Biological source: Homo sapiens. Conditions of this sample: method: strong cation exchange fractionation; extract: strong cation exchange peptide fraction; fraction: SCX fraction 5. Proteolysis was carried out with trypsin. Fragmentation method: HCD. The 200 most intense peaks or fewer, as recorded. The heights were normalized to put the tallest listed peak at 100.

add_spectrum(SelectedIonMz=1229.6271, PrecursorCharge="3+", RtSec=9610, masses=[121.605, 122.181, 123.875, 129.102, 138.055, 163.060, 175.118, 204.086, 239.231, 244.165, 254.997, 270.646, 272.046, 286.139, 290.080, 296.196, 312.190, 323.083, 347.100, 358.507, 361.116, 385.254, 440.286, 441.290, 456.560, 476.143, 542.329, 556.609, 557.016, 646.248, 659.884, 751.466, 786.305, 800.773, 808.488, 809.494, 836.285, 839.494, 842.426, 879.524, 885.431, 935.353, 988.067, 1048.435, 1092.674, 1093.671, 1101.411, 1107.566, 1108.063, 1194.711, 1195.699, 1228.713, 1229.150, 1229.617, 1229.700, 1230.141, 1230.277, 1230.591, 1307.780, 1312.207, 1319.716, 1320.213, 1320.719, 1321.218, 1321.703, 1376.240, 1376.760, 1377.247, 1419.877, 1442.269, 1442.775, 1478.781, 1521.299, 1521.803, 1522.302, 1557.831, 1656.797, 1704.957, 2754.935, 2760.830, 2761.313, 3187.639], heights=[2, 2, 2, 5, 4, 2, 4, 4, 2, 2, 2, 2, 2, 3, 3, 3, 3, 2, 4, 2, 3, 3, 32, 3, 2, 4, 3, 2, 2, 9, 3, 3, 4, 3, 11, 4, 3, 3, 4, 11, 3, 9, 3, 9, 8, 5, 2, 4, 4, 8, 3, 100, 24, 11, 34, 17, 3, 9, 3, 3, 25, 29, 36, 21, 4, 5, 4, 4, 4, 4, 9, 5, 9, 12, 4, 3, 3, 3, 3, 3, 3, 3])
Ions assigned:
mz,ion
440.286,y4
751.466,y7 +PLT
808.488,y8 +G
879.524,y9 +A
1194.711,y12 +TTL
1307.780,y13 +L
1319.716,y24^2
1376.240,y25^2 +L
286.139,b3 +VGE
646.248,b6 +C[Carbamidomethyl]EA
935.353,b9 +SAM
1048.435,b10 +L
786.305,b8-H2O
129.102,a2
290.080,int. EC[Carbamidomethyl]
312.190,int. PLT
347.100,int. GEC[Carbamidomethyl]
361.116,int. C[Carbamidomethyl]EA
476.143,int. GEC[Carbamidomethyl]E
441.290,y4 isotope
809.494,y8 isotope
1320.213,y24^2 isotope
1320.719,y24^2 2nd isotope
1321.218,y24^2 3rd isotope
Best hit: VGEC[Carbamidomethyl]EASAMLPLEC[Carbamidomethyl]QYLNKNALTTLAGPLTPPVK at M+1 [fairly high]
Modifications: carbamidomethylation on C4 and carbamidomethylation on C14; Calculated mass: 3684.8565 Da; Matched intensity: 39%; Bond coverage: 10 of 33; From protein: Negative elongation factor A (NELFA, Q9H3P2); Organism: Homo sapiens; Measured neutral mass: 3685.859 Da (M+1 peak)